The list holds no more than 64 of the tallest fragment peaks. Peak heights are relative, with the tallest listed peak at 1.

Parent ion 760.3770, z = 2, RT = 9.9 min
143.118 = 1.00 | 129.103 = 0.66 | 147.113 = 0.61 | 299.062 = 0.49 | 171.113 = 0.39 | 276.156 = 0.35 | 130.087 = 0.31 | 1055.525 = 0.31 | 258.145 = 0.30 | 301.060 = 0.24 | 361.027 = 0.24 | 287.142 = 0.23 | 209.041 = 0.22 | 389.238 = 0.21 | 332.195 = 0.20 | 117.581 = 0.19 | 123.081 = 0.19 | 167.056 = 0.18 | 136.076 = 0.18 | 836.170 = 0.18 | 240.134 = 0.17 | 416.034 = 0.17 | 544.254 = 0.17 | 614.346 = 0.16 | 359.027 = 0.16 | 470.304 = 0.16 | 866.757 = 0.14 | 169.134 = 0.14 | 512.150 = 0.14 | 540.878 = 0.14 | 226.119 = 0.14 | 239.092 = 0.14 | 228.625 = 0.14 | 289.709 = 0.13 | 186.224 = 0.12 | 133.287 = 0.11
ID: AVDDANKQM[Oxidation]AALEK
Reliability: highly likely
Not ruled out: n/a
Mods: oxidation on M9; Elemental formula: C62H106N18O24S; Theoretical neutral mass: 1518.7348 Da; Share of listed intensity explained: 42%; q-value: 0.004; Protein's organism: Nitrospira moscoviensis; Measured neutral mass: 1518.739 Da
Ion assignments: y1 (147.11); y2 (276.16); y3 (389.24); b2 (171.11); y1-H2O (129.10); y1-NH3 (130.09); a2 (143.12); a3 (258.15)

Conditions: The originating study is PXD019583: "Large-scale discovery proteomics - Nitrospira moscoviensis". Derived from Nitrospira moscoviensis. The sample: strain: M-1; genome: NZ_CP011801.1; material: cells; medium: NOB mineral salts medium with nitrite; setting: membrane bioreactor, steady state; extract: membrane protein fraction (DDM solubilised). Digested with trypsin. MS/MS acquired on Q Exactive.